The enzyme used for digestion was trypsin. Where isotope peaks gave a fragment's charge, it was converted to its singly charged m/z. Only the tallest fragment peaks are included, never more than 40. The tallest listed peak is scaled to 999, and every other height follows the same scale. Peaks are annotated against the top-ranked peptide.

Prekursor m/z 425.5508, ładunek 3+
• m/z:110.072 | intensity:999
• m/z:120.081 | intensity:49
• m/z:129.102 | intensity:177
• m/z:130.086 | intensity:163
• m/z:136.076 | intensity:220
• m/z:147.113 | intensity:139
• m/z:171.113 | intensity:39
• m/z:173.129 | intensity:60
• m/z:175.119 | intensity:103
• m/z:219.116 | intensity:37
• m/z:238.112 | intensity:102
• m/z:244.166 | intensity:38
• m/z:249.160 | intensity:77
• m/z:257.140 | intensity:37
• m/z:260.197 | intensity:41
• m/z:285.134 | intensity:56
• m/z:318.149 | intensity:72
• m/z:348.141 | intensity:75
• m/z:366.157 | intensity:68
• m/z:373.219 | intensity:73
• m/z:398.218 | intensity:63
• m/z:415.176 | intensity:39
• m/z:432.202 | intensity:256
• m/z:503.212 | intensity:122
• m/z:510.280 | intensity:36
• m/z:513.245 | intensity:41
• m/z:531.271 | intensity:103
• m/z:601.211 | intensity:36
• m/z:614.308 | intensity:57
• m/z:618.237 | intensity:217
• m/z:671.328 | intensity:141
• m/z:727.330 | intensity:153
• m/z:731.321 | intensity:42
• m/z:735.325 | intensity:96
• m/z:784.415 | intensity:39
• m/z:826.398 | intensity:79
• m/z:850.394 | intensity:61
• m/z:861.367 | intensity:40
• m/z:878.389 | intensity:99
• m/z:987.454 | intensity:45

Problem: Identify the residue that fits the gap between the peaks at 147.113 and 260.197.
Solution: The spacing of 113.084 matches leucine or isoleucine (L/I), whose residue mass is 113.084.

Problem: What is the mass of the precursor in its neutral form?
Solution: Using (m/z − 1.00728) × 3, the mass is 1273.631 Da.

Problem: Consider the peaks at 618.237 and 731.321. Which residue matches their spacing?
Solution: The step is 113.084; leucine or isoleucine (L/I) has residue mass 113.084 and matches it.

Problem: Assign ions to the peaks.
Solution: y1 +K at 147.113 | y2 +I at 260.197 | b4 at 503.212 | b5 +D at 618.237 | b6 +L at 731.321 | b7 +F at 878.389 | y1-H2O at 129.102 | y1-NH3 at 130.086 | b3-H2O at 348.141 | b5-NH3 at 601.211 | b7-NH3 at 861.367 | a7 at 850.394 | internal FH-CO at 257.140 | internal FH at 285.134 | internal LFH at 398.218 | internal HDLF at 513.245 | immonium H at 110.072 | immonium F at 120.081

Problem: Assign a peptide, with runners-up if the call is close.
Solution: HNNHDLFHIK - 0.99

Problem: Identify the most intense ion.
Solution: The peak at m/z 110.072 is the ion immonium H, which here means the immonium ion of histidine.

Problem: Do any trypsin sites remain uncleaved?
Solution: No missed sites.

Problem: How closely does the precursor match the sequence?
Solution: The mass error is -0.8 ppm, as the calculated m/z is 425.5511.